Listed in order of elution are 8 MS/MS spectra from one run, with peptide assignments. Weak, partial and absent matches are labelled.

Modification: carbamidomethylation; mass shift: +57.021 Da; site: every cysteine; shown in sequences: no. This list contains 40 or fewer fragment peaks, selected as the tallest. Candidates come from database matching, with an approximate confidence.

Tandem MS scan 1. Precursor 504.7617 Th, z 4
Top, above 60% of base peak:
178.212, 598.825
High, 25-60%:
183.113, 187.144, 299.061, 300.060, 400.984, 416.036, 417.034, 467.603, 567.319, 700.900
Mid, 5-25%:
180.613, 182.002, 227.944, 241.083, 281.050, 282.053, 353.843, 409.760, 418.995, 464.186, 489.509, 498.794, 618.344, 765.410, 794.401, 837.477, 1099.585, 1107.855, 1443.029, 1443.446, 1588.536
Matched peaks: 498.79 (y7++), 567.32 (y8++), 700.90 (y11++), 467.60 (y11+++)
Best hit: EVEEEPGIHSLK(+114.04)HNKR (low, 50%); EVEEEPGIHSLKHNK(+114.04)R (low, 40%)
The site of the modification is ambiguous.
Protein's organism: Homo sapiens

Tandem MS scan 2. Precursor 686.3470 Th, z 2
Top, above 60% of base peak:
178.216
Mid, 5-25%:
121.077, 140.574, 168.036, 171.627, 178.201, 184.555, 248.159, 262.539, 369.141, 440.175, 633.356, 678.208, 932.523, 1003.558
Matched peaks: 248.16 (y2+), 633.36 (y6+), 932.52 (y8+), 1003.56 (y9+), 369.14 (b3+), 440.18 (b4+)
Best hit: (-17.03)-QEQAGK(+114.04)NLGTTK (high, 90%)
Mods: cyclisation to pyroglutamate on the N-terminus and a diglycine remnant of ubiquitin on K6
Formula: C56H94N18O22
Protein's organism: Homo sapiens

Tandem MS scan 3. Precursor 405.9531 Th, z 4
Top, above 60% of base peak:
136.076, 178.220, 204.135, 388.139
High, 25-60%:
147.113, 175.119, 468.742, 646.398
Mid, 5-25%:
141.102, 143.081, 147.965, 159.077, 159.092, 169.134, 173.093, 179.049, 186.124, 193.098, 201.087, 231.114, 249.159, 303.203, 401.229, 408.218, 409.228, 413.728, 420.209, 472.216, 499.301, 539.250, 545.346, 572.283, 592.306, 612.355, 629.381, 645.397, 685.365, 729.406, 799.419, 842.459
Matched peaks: 147.11 (y1+), 204.14 (y2+), 303.20 (y3+), 545.35 (y4+), 173.09 (b3++), 186.12 (y2-H2O+)
Best hit: TKDEMAAAEEK(+114.04)VGK (high, 90%)
Mods: a diglycine remnant of ubiquitin on K11
Formula: C66H113N19O26S
Protein's organism: Homo sapiens

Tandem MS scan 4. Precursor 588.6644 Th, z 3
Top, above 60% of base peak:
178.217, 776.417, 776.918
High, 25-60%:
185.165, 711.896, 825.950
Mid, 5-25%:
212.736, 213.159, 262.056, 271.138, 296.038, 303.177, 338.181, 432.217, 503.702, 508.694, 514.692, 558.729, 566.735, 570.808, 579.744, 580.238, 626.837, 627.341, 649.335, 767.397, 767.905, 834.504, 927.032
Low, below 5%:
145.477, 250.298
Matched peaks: 303.18 (y2+), 432.22 (y3+), 626.84 (y9++), 711.90 (y11++), 776.42 (y12++), 825.95 (y13++), 213.16 (b2+), 767.40 (y12-H2O++), 767.91 (y12-NH3++), 185.17 (a2+), 627.34 (y9++ 13C), 776.92 (y12++ 13C)
Best hit: IVEGILK(+114.04)RPPDEQR (high, 90%)
Mods: a diglycine remnant of ubiquitin on K7
Formula: C76H130N24O24
Protein's organism: Homo sapiens

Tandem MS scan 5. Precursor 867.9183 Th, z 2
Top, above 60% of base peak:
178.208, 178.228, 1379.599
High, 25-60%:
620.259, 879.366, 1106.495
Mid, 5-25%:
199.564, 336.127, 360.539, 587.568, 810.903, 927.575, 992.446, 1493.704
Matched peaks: 620.26 (y6+), 879.37 (y8+), 992.45 (y9+), 1106.50 (y10+), 1379.60 (y12+)
Best hit: K(+114.04)LCLNICVGESGDR (high, 90%)
Mods: a diglycine remnant of ubiquitin on K1
Formula: C69H119N23O25S2
Protein's organism: Homo sapiens

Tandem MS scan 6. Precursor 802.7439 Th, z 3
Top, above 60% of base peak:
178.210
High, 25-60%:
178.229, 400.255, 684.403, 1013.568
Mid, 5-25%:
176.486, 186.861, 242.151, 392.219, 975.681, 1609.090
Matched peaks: 400.26 (y4+), 684.40 (y7+), 1013.57 (y9+), 242.15 (b2+)
Best hit: LQDTYNLDTDTISK(+114.04)GNLPGVK (low, 60%)

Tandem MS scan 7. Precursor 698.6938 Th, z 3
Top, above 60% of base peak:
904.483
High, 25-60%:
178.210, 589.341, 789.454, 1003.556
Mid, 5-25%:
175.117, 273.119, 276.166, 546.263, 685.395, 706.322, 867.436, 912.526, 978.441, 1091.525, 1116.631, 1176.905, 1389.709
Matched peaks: 175.12 (y1+), 276.17 (y2+), 589.34 (y4+), 789.45 (y6+), 904.48 (y7+), 1003.56 (y8+), 1116.63 (y9+), 706.32 (b6+), 978.44 (b9+), 1091.53 (b10+), 685.40 (y5-NH3+), 273.12 (SGQ internal)
Best hit: LCDFGISGQLVDSIAK(+114.04)TR (high, 90%)
Mods: a diglycine remnant of ubiquitin on K16
Formula: C89H148N26O30S
Protein's organism: Homo sapiens

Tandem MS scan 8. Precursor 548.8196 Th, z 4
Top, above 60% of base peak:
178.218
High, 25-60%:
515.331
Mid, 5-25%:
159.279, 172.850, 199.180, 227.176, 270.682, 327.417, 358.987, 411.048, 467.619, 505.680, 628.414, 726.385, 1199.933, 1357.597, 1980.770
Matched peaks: 515.33 (y4+), 628.41 (y5+), 227.18 (b2+), 726.39 (b12++), 199.18 (a2+)
Best hit: ILLFK(+114.04)HDPTSANLLQLVR (low, 60%)

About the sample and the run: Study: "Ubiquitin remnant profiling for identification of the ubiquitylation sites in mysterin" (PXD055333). Sample species: Homo sapiens. Experimental condition: strain: HEK293T; material: cells; genotype: mysterin RZ finger mutant (H4509A) overexpression; extract: K-ε-GG ubiquitin remnant peptide enrichment. Protease for the digest: trypsin. The spectra come from Orbitrap Fusion Lumos, and fragmentation was by HCD.